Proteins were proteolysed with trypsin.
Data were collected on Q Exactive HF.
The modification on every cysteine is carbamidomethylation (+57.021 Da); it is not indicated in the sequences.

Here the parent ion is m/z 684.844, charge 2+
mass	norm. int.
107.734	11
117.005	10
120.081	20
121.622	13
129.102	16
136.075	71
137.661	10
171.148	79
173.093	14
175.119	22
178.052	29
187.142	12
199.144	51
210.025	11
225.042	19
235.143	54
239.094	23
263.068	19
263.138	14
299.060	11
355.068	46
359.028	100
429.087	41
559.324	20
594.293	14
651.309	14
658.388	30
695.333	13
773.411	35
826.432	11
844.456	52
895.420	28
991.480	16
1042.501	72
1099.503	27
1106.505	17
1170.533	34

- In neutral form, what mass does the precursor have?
  Taking the proton mass 1.00728 off the m/z and then multiplying by 2 gives 1367.673 Da.

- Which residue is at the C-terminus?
  Lysine [K].

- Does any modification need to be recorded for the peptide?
  No modification to report.

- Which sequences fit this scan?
    VVAGFAETGQFDK, probability 99%

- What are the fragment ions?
  - 594.29: y5
- 695.33: y6
- 895.42: y8
- 1042.50: y9
- 1099.50: y10
- 1170.53: y11
- 199.14: b2
- 129.10: y1-H2O
- 171.15: a2
- 120.08: imm. F
Probably mixed in: YVDM(ox)ADVEAIAR, 2+, precursor 684.82. Ions: y1 175.12, b2 263.14, y6 658.39, y7 773.41, y8 844.46, y9 991.48